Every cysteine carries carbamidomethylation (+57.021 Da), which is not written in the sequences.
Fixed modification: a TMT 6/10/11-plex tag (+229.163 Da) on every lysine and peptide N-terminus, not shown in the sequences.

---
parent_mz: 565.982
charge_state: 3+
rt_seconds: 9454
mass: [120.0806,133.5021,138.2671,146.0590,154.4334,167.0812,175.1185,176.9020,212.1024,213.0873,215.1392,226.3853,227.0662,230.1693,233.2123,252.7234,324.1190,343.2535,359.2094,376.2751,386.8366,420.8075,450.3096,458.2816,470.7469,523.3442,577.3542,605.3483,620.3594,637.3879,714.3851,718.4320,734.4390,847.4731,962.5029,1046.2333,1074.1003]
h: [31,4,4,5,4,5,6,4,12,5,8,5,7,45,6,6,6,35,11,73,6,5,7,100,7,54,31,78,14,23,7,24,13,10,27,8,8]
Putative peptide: LDFIEDPNFK
Assignment confidence: high, 99%
PTMs: only the fixed ones
Molecular formula: C74[13C]8H124N14[15N]2O22
Monoisotopic mass: 1694.9285 Da
Matched intensity: 83%
Bonds covered: 9 of 9
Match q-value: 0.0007
Protein's organism: Homo sapiens
Order not shown by the fragments: none
Ion assignments: y1 +K 376.2751, y2 +F 523.3442, y3 +N 637.3879, y4 +P 734.4390, b1 +L 343.2535, b2 +D 458.2816, b3 +F 605.3483, b4 +I 718.4320, b5 +E 847.4731, b6 +D 962.5029, y3-17 620.3594, y4-17^2 359.2094, a3 577.3542, int. PN 212.1024, int. DP 213.0873, imm F 120.0806, intact tag 230.1693

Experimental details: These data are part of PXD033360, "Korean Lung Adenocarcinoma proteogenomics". The sample was prepared from Homo sapiens. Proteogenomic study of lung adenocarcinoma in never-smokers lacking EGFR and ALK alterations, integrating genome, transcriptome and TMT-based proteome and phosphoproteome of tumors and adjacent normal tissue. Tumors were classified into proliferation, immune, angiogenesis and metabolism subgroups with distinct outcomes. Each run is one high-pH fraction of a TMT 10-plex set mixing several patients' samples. Conditions of this sample: material: lung tissue; clinical group: never-smoker lung adenocarcinoma without EGFR or ALK alteration; extract: tryptic peptides, high-pH reversed-phase fraction, global proteome; fraction: 12. Proteolysis was carried out with trypsin. Instrument and fragmentation method: Q Exactive, HCD.